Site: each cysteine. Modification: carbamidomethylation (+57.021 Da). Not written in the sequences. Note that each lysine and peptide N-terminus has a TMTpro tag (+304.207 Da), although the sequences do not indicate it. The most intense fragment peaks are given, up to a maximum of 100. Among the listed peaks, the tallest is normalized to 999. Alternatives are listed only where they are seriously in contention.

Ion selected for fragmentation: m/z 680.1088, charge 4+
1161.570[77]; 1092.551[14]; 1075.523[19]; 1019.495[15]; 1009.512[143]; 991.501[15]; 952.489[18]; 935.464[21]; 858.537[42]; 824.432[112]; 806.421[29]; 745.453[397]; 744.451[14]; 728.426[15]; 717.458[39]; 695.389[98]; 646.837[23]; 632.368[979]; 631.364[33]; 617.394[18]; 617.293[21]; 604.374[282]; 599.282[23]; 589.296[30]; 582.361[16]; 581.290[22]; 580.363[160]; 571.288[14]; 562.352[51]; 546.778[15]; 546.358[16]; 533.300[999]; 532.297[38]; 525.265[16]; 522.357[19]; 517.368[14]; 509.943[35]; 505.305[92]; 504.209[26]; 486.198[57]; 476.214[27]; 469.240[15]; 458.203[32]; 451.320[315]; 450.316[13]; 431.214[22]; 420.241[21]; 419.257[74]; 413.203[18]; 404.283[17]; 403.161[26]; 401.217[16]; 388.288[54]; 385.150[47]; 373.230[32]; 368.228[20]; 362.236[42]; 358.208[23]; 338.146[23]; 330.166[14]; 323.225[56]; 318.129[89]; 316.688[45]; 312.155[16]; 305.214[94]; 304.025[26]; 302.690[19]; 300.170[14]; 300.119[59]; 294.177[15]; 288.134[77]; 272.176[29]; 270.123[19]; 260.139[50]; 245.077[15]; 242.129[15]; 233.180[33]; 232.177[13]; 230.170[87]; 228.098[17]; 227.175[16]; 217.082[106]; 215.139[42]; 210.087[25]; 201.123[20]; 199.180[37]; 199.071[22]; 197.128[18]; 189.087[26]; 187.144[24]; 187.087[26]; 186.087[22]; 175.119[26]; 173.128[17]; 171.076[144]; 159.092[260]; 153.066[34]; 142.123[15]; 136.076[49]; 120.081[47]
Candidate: GGNVLITDTWISM[+15.9949]GQEDEK
How sure: 0.90
Modifications: oxidation on M13 | Calculated monoisotopic mass: 2716.3875 Da | Error: +6.8 ppm | Explained intensity: 77% | Bond coverage: 12 of 18 | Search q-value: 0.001 | Protein: Ornithine transcarbamylase, mitochondrial (Otc, P00481) | Location: 256-274 | Organism: Rattus norvegicus
Annotation: b3 (533.300) | b4 (632.368) | b5 (745.453) | y1 (451.320) | a4 (604.374) | imm W (159.092) | y2 (580.363) | y6 (1009.512) | y4 (824.432) | int(TD) (217.082) | y3 (695.389) | intact tag (305.214) | a3 (505.305) | int(TDT) (318.129) | int(TW) (288.134) | b2 (419.257) | int(TDT-H2O) (300.119) | y2-H2O (562.352) | int(TW-CO) (260.139) | int(DTW-H2O) (385.150) | b1 (362.236) | b6 (858.537) | int(IT) (215.139) | a5 (717.458) | int(LI-CO) (199.180) | int(WI-CO) (272.176) | y4-H2O (806.421) | int(TD-CO) (189.087) | int(TDTW) (504.209) | int(DTW) (403.161) | int(IT-CO) (187.144) | int(GQ) (186.087) | int(ITDT) (431.214) | int(TD-H2O) (199.071) | y5-NH3 (935.464) | int(IS) (201.123) | int(TW-H2O) (270.123) | int(IT-H2O) (197.128) | y5 (952.489) | int(IS-CO) (173.128) | int(ITD-H2O) (312.155) | int(LI) (227.175) | int(TWI) (401.217) | y6-H2O (991.501) | b5-NH3 (728.426) | int(ED) (245.077) | y7-CH4SO (1092.551) | int(WI) (300.170) | int(ITD) (330.166)

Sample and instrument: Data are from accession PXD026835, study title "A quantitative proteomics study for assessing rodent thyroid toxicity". The analysed material came from Rattus norvegicus. Tissue lysed in RIPA buffer with inhibitors; SP3 digestion with trypsin; TMTpro 16-plex labelling; two fractions; nano-LC (UltiMate 3000, NanoMate ESI) on Q Exactive HF, top-15 data-dependent acquisition. Sample conditions: strain: Wistar (RjHan:WI), male; material: liver; fraction: 2. Enzymatic digestion was performed using trypsin. MS2 spectra: HCD, acquired on Q Exactive HF.